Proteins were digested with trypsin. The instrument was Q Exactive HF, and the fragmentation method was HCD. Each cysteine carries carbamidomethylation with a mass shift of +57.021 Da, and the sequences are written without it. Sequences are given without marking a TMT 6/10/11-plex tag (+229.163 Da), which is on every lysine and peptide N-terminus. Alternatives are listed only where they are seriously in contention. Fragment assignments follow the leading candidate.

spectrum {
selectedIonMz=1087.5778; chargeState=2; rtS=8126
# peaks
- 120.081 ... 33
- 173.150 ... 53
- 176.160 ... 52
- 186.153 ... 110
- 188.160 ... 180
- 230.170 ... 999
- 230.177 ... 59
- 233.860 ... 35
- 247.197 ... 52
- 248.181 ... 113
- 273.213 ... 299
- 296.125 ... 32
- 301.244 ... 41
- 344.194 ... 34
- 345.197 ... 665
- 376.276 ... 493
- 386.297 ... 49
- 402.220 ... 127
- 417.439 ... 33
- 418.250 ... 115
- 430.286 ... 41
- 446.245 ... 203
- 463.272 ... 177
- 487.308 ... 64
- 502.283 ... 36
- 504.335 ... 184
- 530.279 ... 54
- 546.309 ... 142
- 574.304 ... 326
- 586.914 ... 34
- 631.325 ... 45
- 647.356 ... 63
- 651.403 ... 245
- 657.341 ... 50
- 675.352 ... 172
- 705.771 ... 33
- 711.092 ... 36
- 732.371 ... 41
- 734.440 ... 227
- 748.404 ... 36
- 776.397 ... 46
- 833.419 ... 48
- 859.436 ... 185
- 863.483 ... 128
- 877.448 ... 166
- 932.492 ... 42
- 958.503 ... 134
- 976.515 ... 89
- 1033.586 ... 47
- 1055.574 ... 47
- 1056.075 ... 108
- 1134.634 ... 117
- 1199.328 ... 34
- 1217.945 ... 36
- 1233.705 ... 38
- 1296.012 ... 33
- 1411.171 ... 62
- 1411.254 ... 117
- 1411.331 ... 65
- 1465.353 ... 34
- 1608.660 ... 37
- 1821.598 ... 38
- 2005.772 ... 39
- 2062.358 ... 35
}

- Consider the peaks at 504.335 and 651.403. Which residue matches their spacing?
  Difference 147.068, in line with phenylalanine (F) (residue mass 147.068).

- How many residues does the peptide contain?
  15 amino acid residues.

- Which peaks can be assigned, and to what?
  376.276 y1 +K
504.335 y2 +Q
651.403 y3 +F
345.197 b1 +D
446.245 b2 +T
574.304 b3 +Q
675.352 b4 +T
776.397 b5 +T
877.448 b6 +T
976.515 b7 +V
487.308 y2-NH3
734.440 y4-CH4SO
863.483 y5-CH4SO
1033.586 y7-CH4SO
1134.634 y8-CH4SO
1233.705 y9-CH4SO
657.341 b4-H2O
859.436 b6-H2O
958.503 b7-H2O
418.250 a2
546.309 a3
647.356 a4
748.404 a5
1055.574 parent-CH4SO++
120.081 immonium F
230.170 intact tag
1056.075 parent-CH4SO++ iso1

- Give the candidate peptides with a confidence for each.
  DTQTTTVTGIEM[Oxidation]FQK (prob. 99%)